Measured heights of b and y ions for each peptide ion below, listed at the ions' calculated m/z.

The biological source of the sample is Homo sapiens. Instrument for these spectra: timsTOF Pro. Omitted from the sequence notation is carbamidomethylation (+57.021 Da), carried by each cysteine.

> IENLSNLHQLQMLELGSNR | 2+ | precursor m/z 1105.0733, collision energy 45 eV
357.177: 79 [b(3)]
433.215: 73 [y(4)]
546.299: 65 [y(5)]
788.426: 58 [y(7)]
919.467: 72 [y(8)]
1047.525: 83 [y(9)]
1049.537: 75 [b(9)]
1162.621: 96 [b(10)]
1288.668: 100 [y(11)]
1425.727: 38 [y(12)]
1538.811: 93 [y(13)]

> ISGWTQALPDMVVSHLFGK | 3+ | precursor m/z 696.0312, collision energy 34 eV
258.145: 49 [b(3)]
344.692: 60 [y(6)^2+]
351.203: 30 [y(3)]
443.761: 25 [y(8)^2+]
444.224: 21 [b(4)]
464.287: 34 [y(4)]
545.272: 59 [b(5)]
601.346: 54 [y(5)]
615.321: 86 [y(11)^2+]
671.863: 43 [y(12)^2+]
673.330: 11 [b(6)]
688.378: 79 [y(6)]
744.367: 38 [b(7)]
771.411: 23 [y(14)^2+]
787.446: 100 [y(7)]
811.903: 10 [b(15)^2+]
821.935: 24 [y(15)^2+]
857.452: 53 [b(8)]
886.515: 34 [y(8)]
943.485: 52 [y(17)^2+]
987.001: 51 [y(18)^2+]
1017.555: 22 [y(9)]
1069.531: 30 [b(10)]
1132.582: 16 [y(10)]
1200.572: 9 [b(11)]
1229.635: 30 [y(11)]
1342.719: 18 [y(12)]
1413.756: 27 [y(13)]

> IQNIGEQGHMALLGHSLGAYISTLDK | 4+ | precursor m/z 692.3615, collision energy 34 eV
356.193: 42 [b(3)]
375.224: 39 [y(3)]
476.271: 40 [y(4)]
484.258: 53 [y(9)^2+]
563.304: 53 [y(5)]
590.282: 100 [b(11)^2+]
652.846: 65 [y(12)^2+]
655.341: 37 [b(6)]
681.357: 29 [y(13)^2+]
703.366: 78 [b(13)^2+]
737.899: 57 [y(14)^2+]
800.407: 24 [b(15)^2+]
829.959: 32 [y(16)^2+]
839.451: 32 [y(7)]
910.488: 49 [y(8)]
964.494: 30 [b(19)^2+]
967.509: 64 [y(9)]
992.520: 45 [y(19)^2+]
1046.026: 42 [b(20)^2+]
1056.549: 48 [y(20)^2+]
1080.594: 30 [y(10)]
1149.581: 49 [y(22)^2+]
1167.626: 31 [y(11)]
1179.557: 28 [b(11)]

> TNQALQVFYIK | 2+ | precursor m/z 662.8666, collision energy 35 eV
423.260: 98 [y(3)]
570.329: 99 [y(4)]
669.397: 72 [y(5)]
797.456: 86 [y(6)]
910.540: 100 [y(7)]
981.577: 99 [y(8)]

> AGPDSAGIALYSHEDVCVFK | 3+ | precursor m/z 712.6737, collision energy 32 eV
277.144: 75 [y(4)^2+]
294.181: 50 [y(2)]
341.146: 53 [b(4)]
428.178: 32 [b(5)]
499.215: 33 [b(6)]
517.242: 43 [y(8)^2+]
553.280: 36 [y(4)]
556.236: 50 [b(7)]
560.758: 70 [y(9)^2+]
642.290: 45 [y(10)^2+]
652.349: 42 [y(5)]
669.320: 45 [b(8)]
698.832: 65 [y(11)^2+]
734.350: 50 [y(12)^2+]
740.357: 30 [b(9)]
767.376: 55 [y(6)]
790.893: 39 [y(13)^2+]
819.403: 51 [y(14)^2+]
853.441: 44 [b(10)]
854.922: 100 [y(15)^2+]
896.418: 54 [y(7)]
898.438: 41 [y(16)^2+]
955.951: 67 [y(17)^2+]
1004.478: 32 [y(18)^2+]
1016.505: 26 [b(11)]
1032.988: 44 [y(19)^2+]
1033.477: 42 [y(8)]
1120.509: 51 [y(9)]
1283.573: 29 [y(10)]

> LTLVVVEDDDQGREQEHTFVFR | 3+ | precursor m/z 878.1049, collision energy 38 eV
328.223: 66 [b(3)]
427.292: 37 [b(4)]
526.360: 35 [b(5)]
568.324: 33 [y(4)]
625.428: 54 [b(6)]
669.372: 48 [y(5)]
703.352: 62 [y(11)^2+]
754.471: 70 [b(7)]
767.381: 63 [y(12)^2+]
806.431: 55 [y(6)]
824.895: 85 [y(13)^2+]
939.922: 55 [y(15)^2+]
1004.443: 58 [y(16)^2+]
1032.995: 43 [b(18)^2+]
1053.977: 88 [y(17)^2+]
1103.512: 100 [y(18)^2+]
1106.529: 53 [b(19)^2+]
1153.046: 41 [y(19)^2+]
1209.588: 60 [y(20)^2+]
1697.834: 6 [b(15)]

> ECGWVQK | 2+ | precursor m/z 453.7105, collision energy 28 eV
275.171: 40 [y(2)]
290.081: 79 [b(2)]
374.240: 47 [y(3)]
560.319: 37 [y(4)]
617.341: 100 [y(5)]
777.371: 32 [y(6)]

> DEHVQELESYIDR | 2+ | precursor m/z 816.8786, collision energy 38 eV
290.146: 94 [y(2)]
382.136: 93 [b(3)]
566.293: 83 [y(4)]
782.368: 94 [y(6)]
1152.553: 94 [y(9)]
1251.622: 100 [y(10)]

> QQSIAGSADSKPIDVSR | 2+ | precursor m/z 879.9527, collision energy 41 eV
361.219: 88 [y(3)]
476.246: 74 [y(4)]
585.299: 94 [b(6)]
686.383: 73 [y(6)]
743.368: 100 [b(8)]
814.478: 55 [y(7)]
901.510: 24 [y(8)]
1016.537: 69 [y(9)]
1073.522: 57 [b(11)]
1231.628: 80 [y(12)]
1302.665: 77 [y(13)]

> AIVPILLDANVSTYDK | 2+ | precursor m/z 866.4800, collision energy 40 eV
381.250: 100 [b(4)]
526.251: 62 [y(4)]
613.283: 61 [y(5)]
712.351: 72 [y(6)]
720.502: 85 [b(7)]
826.394: 91 [y(7)]
835.529: 56 [b(8)]
897.431: 57 [y(8)]
906.566: 16 [b(9)]
1012.458: 36 [y(9)]
1125.542: 51 [y(10)]
1238.626: 55 [y(11)]
1448.763: 44 [y(13)]